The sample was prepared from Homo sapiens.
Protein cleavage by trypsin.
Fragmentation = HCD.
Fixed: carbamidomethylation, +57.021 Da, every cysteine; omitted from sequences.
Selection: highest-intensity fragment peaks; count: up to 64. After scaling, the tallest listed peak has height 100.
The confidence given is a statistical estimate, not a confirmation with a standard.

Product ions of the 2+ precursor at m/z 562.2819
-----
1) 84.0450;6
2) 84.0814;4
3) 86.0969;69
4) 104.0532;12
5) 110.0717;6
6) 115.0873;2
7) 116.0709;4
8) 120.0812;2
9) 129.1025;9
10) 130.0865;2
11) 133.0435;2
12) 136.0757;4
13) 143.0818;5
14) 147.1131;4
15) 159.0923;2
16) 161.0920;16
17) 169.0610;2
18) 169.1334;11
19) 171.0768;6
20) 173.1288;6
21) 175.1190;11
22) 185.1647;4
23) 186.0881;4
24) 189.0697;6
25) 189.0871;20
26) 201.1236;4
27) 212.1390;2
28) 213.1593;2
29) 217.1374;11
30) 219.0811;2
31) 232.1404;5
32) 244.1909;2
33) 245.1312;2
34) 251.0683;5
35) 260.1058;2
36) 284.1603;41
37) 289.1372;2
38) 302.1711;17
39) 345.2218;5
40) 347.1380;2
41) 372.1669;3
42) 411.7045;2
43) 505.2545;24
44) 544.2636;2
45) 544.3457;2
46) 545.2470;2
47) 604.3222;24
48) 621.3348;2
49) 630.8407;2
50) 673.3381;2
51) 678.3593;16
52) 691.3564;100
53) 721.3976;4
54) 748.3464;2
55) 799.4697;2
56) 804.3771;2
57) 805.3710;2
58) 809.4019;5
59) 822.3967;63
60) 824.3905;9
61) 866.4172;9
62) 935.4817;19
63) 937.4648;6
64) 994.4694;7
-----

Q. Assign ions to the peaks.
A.
- y1 +R, 175.12
- y2 +G, 232.14
- y3 +L, 345.22
- y4 +C, 505.25
- y5 +V, 604.32
- y6 +S, 691.36
- y7 +M, 822.40
- y7 2+, 411.70
- y8 +L, 935.48
- b2 +TS, 189.09
- b3 +L, 302.17
- y7-NH3, 805.37
- b2-H2O, 171.08
- b3-H2O, 284.16
- a2, 161.09
- int SL-CO, 173.13
- int SL, 201.12
- int LM-CO, 217.14
- int MS, 219.08
- int LM, 245.13
- int VC, 260.11
- int SVC, 347.14
- immonium L/I, 86.10
- immonium M, 104.05
- immonium C(cam), 133.04

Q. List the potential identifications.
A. TSLMSVCLGR (confidence 0.99)